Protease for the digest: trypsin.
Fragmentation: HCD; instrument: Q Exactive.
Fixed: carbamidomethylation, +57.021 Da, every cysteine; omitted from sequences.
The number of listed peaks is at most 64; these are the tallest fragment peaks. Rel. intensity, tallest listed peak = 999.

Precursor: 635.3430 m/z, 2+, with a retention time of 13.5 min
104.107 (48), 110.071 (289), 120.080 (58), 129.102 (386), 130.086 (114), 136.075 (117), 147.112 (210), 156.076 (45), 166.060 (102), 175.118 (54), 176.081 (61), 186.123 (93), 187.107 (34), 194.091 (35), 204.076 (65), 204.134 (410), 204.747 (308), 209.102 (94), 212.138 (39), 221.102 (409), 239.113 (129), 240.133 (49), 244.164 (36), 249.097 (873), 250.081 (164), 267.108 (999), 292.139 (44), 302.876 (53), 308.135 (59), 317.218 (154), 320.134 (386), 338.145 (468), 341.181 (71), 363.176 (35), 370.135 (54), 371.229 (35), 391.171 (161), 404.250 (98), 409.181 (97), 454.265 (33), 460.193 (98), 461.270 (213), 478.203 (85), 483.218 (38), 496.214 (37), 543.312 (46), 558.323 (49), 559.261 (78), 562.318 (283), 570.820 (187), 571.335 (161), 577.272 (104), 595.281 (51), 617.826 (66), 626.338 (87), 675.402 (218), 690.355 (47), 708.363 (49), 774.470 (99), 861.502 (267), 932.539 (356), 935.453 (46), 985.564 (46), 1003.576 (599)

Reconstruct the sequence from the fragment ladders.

Given a precursor m/z of 635.3430 and a charge of 2+, the neutral mass equals 1268.671 Da.

Series: y; read from: C-terminus; start: water plus a proton (19.018):
y1 147.112: +128.094 = K
y2 204.134: +57.022 = G
y3 317.218: +113.084 = L/I
y4 404.250: +87.032 = S
y5 461.270: +57.020 = G
y6 562.318: +101.048 = T
y7 675.402: +113.084 = L/I
y8 774.470: +99.068 = V
y9 861.502: +87.032 = S
y10 932.539: +71.037 = A
y11 1003.576: +71.037 = A
Step from the last y ion to MH+: 266.10 = a gap that may be E + H (this step gives no order)

The b ions, taken from the N-terminus, build up from a proton (1.007):
b2 267.108: +266.101 = a gap that may be E + H (this step gives no order)
b3 338.145: +71.037 = A
b4 409.181: +71.036 = A
b5 496.214: +87.033 = S
b6 595.281: +99.067 = V
b7 708.363: +113.082 = L/I

What the steps support is [266.101]AASVLTGSLGK; they leave the rest open. Mass does not tell L from I, so L stands for either.

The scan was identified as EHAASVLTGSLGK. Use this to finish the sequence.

- EH: calculated 266.102, observed 266.101
Its calculated mass is 1268.672 Da, and the precursor gives 1268.671.

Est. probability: 99%
Peaks accounted for: 110.071 (Imm-H), 129.102 (y1-H2O), 130.086 (y1-NH3), 147.112 (y1), 186.123 (y2-H2O), 187.107 (y2-NH3), 204.134 (y2), 209.102 (int HA), 239.113 (a2), 249.097 (b2-H2O), 267.108 (b2), 317.218 (y3), 320.134 (b3-H2O), 338.145 (b3), 371.229 (int ASVL), 391.171 (b4-H2O), 404.250 (y4), 409.181 (b4), 461.270 (y5), 478.203 (b5-H2O), 496.214 (b5), 562.318 (y6), 570.820 (y12 2+), 577.272 (b6-H2O), 595.281 (b6), 626.338 (parent-H2O 2+), 675.402 (y7), 690.355 (b7-H2O), 708.363 (b7), 774.470 (y8), 861.502 (y9), 932.539 (y10), 935.453 (b10-H2O), 985.564 (y11-H2O), 1003.576 (y11)